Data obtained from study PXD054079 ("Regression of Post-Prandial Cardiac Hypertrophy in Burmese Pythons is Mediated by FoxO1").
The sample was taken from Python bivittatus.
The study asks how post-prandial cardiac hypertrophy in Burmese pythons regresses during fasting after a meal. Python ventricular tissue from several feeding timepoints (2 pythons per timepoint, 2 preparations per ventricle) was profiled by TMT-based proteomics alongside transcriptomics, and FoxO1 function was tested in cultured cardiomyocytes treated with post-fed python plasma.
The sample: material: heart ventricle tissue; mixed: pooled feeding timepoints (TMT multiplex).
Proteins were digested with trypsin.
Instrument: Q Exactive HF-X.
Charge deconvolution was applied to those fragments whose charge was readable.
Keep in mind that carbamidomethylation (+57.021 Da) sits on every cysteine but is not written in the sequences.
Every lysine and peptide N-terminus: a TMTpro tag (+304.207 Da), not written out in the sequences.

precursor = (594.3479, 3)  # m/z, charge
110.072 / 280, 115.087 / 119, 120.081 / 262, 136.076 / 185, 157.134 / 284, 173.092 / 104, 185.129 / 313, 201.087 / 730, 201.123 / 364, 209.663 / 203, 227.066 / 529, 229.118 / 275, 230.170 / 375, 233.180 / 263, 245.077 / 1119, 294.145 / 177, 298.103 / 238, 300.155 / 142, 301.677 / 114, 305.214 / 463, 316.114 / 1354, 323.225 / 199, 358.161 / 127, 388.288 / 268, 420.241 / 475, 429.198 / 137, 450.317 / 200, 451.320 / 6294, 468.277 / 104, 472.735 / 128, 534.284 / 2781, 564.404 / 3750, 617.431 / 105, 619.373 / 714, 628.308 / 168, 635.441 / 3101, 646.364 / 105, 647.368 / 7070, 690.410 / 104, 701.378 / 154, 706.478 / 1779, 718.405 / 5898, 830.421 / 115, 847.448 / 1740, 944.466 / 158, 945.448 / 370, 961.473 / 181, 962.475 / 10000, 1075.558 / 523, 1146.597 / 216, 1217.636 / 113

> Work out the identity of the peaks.
mz,ion
157.134,LA-CO internal
173.092,AE-CO internal
185.129,LA internal
201.087,AE internal
201.123,DL-CO internal
227.066,ED-H2O internal
229.118,DL internal
245.077,ED internal
298.103,AED-H2O internal
300.155,DLA internal
305.214,cleaved tag
316.114,AED internal
358.161,EDL internal
420.241,b1
429.198,LAED internal
451.320,y1
534.284,b2
564.404,y2
617.431,y3-H2O
619.373,a3
635.441,y3
647.368,b3
690.410,a4
701.378,b4-NH3
706.478,y4
718.405,b4
830.421,b5-NH3
847.448,b5
944.466,b6-H2O
945.448,b6-NH3
962.475,b6
1075.558,b7
1146.597,b8
1217.636,b9

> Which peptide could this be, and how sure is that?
{"DNLAEDLAALK": "99%"}

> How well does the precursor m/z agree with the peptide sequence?
The m/z should be 594.3482 in theory, so the error is -0.5 ppm.

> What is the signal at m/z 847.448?
m/z 847.448: b5, the first 5 residues (DNLAE), charge 1+.

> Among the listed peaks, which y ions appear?
y1, y2, y3 and y4.

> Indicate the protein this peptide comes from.
Peripherin (PRPH, A0A9F2QWE8), residues 177 to 187.